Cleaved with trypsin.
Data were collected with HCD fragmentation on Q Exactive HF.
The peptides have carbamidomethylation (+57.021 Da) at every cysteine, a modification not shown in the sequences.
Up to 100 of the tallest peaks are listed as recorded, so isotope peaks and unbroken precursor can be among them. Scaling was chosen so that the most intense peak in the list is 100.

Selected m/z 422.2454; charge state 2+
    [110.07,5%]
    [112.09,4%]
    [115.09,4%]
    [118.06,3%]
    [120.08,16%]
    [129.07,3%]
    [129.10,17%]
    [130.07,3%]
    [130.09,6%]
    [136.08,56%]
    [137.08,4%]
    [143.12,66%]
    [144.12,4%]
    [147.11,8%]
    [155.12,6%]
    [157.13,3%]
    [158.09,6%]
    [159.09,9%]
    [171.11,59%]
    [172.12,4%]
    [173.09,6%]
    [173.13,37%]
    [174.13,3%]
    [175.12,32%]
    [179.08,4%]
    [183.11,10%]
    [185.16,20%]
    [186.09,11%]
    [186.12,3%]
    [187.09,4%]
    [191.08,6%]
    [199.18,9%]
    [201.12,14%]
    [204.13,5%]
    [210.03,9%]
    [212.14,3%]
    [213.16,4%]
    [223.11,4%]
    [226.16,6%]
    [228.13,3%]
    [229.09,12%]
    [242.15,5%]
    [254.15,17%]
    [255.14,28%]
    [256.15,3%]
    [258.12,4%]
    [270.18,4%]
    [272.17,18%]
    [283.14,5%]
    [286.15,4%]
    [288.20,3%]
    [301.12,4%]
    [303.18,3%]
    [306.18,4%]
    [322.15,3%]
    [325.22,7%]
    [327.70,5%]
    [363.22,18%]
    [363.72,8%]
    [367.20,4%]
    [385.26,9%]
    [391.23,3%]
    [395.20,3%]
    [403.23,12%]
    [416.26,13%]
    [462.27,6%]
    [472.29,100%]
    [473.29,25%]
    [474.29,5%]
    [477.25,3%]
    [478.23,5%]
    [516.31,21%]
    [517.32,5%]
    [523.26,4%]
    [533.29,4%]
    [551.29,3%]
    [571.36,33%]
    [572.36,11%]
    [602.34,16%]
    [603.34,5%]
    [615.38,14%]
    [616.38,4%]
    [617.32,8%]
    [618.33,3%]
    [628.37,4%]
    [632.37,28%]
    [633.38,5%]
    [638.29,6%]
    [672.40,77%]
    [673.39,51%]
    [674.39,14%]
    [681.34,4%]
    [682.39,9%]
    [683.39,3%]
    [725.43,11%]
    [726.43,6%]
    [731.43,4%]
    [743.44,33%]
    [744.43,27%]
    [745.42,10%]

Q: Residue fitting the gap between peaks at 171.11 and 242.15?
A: Taking the difference yields 71.04, in agreement with alanine (A), residue mass 71.04.

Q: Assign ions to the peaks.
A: 175.12 y1, 303.18 y2, 416.26 y3, 602.34 y4, 673.39 y5, 744.43 y6, 171.11 b2, 242.15 b3, 158.09 y1-NH3, 286.15 y2-NH3, 143.12 a2, 112.09 imm(R-NH3), 159.09 imm(W), 144.12 a2 isotope, 172.12 b2 isotope, 603.34 y4 isotope, 674.39 y5 isotope, 745.42 y6 isotope

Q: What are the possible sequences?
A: VAAWLQR, 0.99

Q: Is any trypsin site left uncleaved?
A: Zero.

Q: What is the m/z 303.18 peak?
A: The ion y2 accounts for m/z 303.18: the last 2 residues (QR), charge 1+.

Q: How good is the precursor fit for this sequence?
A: Computed m/z 422.2454, giving 0.0 ppm error.